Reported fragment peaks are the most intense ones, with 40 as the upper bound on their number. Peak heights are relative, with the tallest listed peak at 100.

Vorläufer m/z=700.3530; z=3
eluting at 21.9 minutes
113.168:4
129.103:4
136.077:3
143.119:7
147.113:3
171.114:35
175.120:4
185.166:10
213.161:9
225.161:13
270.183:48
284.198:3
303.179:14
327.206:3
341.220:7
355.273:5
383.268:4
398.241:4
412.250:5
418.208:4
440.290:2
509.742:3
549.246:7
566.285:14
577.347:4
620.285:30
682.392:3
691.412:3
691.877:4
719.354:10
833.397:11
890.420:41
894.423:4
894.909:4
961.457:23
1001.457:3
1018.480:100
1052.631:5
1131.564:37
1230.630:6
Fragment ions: imm. Y = 136.077 | y_1 = 175.120 | a_2 = 185.166 | b_2 = 213.161 | y_18²⁺ = 894.423
ID: VIVPDSAHGTNPATAAMAGYR
Match probability: 60%
Measured neutral mass: 2098.037 Da
Likely co-fragmented peptide: VAVLGAGNVAMDGAR, charge 2, m/z 700.87; its peaks: b_2 = 171.114 | b_3 = 270.183 | y_3 = 303.179 | b_4 = 383.268 | y_4 = 418.208 | b_5 = 440.290 | y_5 = 549.246 | y_6 = 620.285 | b_8 = 682.392 | y_7 = 719.354 | y_8 = 833.397 | y_9 = 890.420 | y_10 = 961.457 | y_11 = 1018.480 | y_12 = 1131.564 | y_13 = 1230.630

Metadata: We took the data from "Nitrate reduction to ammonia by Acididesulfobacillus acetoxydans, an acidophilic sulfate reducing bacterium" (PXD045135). The sample under study is from Acididesulfobacillus acetoxydans. Sample conditions: strain: DSM 29876; material: cells; medium: anoxic basal medium with glycerol and yeast extract; time: mid-exponential phase; treatment: nitrate as electron acceptor (20 mM nitrate). Protein digestion was performed with trypsin. The mass spectrometer used was Orbitrap Exploris 480, with HCD as the fragmentation method.